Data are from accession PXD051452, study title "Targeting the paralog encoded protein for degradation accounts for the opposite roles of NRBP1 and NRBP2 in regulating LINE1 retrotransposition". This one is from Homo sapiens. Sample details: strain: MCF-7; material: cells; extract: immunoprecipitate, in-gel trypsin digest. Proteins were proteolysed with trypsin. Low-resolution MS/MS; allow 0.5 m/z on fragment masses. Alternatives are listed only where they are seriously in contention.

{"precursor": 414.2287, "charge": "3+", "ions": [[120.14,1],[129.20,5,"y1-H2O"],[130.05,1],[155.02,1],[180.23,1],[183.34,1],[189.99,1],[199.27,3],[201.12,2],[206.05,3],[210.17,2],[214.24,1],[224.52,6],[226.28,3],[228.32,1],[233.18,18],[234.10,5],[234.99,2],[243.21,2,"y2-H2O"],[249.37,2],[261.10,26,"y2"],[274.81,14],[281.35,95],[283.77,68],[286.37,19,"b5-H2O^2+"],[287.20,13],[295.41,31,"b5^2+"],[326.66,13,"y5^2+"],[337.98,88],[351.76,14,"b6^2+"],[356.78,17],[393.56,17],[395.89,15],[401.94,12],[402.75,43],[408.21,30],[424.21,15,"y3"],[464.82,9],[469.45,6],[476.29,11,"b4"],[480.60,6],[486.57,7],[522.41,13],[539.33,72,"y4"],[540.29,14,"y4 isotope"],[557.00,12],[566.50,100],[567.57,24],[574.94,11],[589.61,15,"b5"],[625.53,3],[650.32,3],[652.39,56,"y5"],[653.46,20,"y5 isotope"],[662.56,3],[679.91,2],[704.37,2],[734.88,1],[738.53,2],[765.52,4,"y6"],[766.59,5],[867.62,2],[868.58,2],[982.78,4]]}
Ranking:
#1 HKPLLIDM(diox)NK (confidence 90%)
Error: -0.2 ppm | Explained intensity: 32% | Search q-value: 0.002 | Protein match: Plectin (PLEC, Q15149) | Protein positions: 337-346 | Protein's organism: Homo sapiens | Precursor neutral mass: 1239.664 Da